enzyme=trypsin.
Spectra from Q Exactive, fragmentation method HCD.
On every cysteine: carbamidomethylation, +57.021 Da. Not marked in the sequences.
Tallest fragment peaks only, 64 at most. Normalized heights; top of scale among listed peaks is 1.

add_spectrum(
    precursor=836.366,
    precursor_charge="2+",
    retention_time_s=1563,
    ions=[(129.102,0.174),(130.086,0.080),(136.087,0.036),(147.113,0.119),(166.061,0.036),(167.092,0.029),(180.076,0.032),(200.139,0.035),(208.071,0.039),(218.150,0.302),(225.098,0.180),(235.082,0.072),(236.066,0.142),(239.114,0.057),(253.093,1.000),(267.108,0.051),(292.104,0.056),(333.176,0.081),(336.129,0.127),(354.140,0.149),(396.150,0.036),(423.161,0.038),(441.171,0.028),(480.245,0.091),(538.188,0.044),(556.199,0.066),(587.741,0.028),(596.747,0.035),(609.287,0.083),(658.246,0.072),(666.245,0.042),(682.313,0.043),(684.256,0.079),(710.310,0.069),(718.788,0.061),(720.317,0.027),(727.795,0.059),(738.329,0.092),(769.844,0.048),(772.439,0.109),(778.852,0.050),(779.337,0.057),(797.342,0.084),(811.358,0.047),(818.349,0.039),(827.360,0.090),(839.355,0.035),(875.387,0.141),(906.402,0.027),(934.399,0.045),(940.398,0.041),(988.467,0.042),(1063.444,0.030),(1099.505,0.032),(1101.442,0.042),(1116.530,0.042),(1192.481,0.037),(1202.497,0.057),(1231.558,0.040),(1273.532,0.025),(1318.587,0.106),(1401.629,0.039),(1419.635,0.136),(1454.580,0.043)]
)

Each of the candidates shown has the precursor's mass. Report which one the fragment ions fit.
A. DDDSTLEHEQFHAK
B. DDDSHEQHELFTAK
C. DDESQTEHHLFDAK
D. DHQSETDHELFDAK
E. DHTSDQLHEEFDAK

Option: E; peptide: DHTSDQLHEEFDAK. Counting the matched b and y ions gives 5 for A, 5 for B, 9 for C, 12 for D and 25 for E.

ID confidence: 99%
Explained peaks:
147.113	y1 +K
218.150	y2 +A
333.176	y3 +D
480.245	y4 +F
609.287	y5 +E
738.329	y6 +E
875.387	y7 +H
988.467	y8 +L
1116.530	y9 +Q
1231.558	y10 +D
1318.587	y11 +S
1419.635	y12 +T
778.852	y13^2 +H
253.093	b2 +DH
354.140	b3 +T
441.171	b4 +S
556.199	b5 +D
684.256	b6 +Q
797.342	b7 +L
934.399	b8 +H
1063.444	b9 +E
1192.481	b10 +E
596.747	b10^2
1454.580	b12 +FD
727.795	b12^2
129.102	y1-H2O
130.086	y1-NH3
200.139	y2-H2O
720.317	y6-H2O
1099.505	y9-NH3
1401.629	y12-H2O
769.844	y13-H2O^2
235.082	b2-H2O
336.129	b3-H2O
423.161	b4-H2O
538.188	b5-H2O
666.245	b6-H2O
779.337	b7-H2O
587.741	b10-H2O^2
718.788	b12-H2O^2
225.098	a2
906.402	a8
827.360	p-H2O^2
239.114	int HT
267.108	int HE
396.150	int HEE